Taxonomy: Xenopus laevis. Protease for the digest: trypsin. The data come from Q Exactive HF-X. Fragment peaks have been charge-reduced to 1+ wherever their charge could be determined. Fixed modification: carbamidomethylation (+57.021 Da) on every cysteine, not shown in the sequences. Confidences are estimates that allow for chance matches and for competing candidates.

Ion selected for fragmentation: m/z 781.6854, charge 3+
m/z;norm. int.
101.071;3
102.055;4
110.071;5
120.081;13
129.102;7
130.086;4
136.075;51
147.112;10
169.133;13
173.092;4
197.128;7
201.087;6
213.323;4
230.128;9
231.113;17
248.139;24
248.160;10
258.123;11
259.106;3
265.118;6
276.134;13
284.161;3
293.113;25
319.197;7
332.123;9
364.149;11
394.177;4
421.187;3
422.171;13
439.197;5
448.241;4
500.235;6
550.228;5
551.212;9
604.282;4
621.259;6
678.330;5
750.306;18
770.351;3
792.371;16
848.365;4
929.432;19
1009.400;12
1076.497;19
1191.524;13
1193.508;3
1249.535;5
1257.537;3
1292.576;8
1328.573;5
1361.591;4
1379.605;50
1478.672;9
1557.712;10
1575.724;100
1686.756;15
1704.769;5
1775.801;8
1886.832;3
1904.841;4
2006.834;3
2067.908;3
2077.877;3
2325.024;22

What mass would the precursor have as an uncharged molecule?
Mass (neutral) 2342.034 Da, computed as (m/z − 1.00728) × 3.

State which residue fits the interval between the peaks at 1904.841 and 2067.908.
Observed difference: 163.067. Matching residue: tyrosine (Y). Residue mass: 163.063.

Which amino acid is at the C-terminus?
K = lysine.

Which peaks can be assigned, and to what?
147.112: y(1) +K, 248.160: y(2) +T, 319.197: y(3) +A, 448.241: y(4) +E, 678.330: y(6) +TE, 792.371: y(7) +N, 929.432: y(8) +H, 1076.497: y(9) +F, 1191.524: y(10) +D, 1292.576: y(11) +T, 1379.605: y(12) +S, 1478.672: y(13) +V, 1575.724: y(14) +P, 1704.769: y(15) +E, 1775.801: y(16) +A, 1904.841: y(17) +E, 2067.908: y(18) +Y, 276.134: b(2) +QF, 439.197: b(3) +Y, 129.102: y(1)-H2O, 130.086: y(1)-NH3, 1361.591: y(12)-H2O, 1557.712: y(14)-H2O, 1686.756: y(15)-H2O, 1886.832: y(17)-H2O, 258.123: b(2)-H2O, 259.106: b(2)-NH3, 421.187: b(3)-H2O, 422.171: b(3)-NH3, 550.228: b(4)-H2O, 551.212: b(4)-NH3, 621.259: b(5)-H2O, 750.306: b(6)-H2O, 1249.535: b(11)-H2O, 2006.834: b(17)-H2O, 2077.877: b(18)-H2O, 101.071: a(1), 248.139: a(2), 169.133: internal PV-CO, 173.092: internal AT, 197.128: internal PV, 201.087: internal EA, 265.118: internal YE-CO, 284.161: internal PVS, 293.113: internal YE, 364.149: internal YEA, 500.235: internal PVSTD, 102.055: imm. E, 110.071: imm. H, 120.081: imm. F, 136.075: imm. Y

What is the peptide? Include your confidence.
QFYEAEPVSTDFHNTEEATK, probability 0.99